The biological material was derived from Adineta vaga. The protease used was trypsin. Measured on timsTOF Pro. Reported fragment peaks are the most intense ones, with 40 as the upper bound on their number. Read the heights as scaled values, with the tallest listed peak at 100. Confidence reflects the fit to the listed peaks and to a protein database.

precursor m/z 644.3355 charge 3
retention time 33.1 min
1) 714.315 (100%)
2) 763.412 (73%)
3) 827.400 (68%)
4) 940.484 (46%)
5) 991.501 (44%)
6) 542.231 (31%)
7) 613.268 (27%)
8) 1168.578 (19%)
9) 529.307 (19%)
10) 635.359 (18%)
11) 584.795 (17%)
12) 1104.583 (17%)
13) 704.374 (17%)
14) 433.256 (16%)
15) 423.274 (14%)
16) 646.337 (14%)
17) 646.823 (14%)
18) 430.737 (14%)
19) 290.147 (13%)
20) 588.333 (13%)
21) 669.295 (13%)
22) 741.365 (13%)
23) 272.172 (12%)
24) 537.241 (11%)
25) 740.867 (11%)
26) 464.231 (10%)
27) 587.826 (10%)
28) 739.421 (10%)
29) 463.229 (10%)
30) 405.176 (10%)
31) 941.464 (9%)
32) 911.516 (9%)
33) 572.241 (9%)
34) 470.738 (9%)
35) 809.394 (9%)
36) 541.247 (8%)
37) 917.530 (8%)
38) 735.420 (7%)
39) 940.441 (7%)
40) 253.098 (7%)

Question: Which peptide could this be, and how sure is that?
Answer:
* LISHPSQPMIITAHDDR (confidence 0.99)

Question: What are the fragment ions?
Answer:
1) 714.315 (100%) [y6]
2) 763.412 (73%) [b7]
3) 827.400 (68%) [y7]
4) 940.484 (46%) [y8]
5) 991.501 (44%) [b9]
6) 542.231 (31%) [y4]
7) 613.268 (27%) [y5]
8) 1168.578 (19%) [y10]
9) 529.307 (19%) [unknown]
10) 635.359 (18%) [b6]
11) 584.795 (17%) [y10(2+)]
12) 1104.583 (17%) [b10]
13) 704.374 (17%) [unknown]
14) 433.256 (16%) [b4-H2O]
15) 423.274 (14%) [unknown]
16) 646.337 (14%) [unknown]
17) 646.823 (14%) [unknown]
18) 430.737 (14%) [b8(2+)]
19) 290.147 (13%) [y2]
20) 588.333 (13%) [unknown]
21) 669.295 (13%) [unknown]
22) 741.365 (13%) [y13(2+) iso1]
23) 272.172 (12%) [unknown]
24) 537.241 (11%) [unknown]
25) 740.867 (11%) [y13(2+)]
26) 464.231 (10%) [unknown]
27) 587.826 (10%) [unknown]
28) 739.421 (10%) [unknown]
29) 463.229 (10%) [unknown]
30) 405.176 (10%) [y3]
31) 941.464 (9%) [unknown]
32) 911.516 (9%) [unknown]
33) 572.241 (9%) [unknown]
34) 470.738 (9%) [y8(2+)]
35) 809.394 (9%) [y14(2+)]
36) 541.247 (8%) [internal PSQPM]
37) 917.530 (8%) [unknown]
38) 735.420 (7%) [a7]
39) 940.441 (7%) [unknown]
40) 253.098 (7%) [unknown]

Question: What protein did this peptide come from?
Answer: Striatin N-terminal domain-containing protein (EDS130_LOCUS19860, A0A813Y925, Adineta ricciae), residues 640 to 656; it is shared, with other genes numbering 2.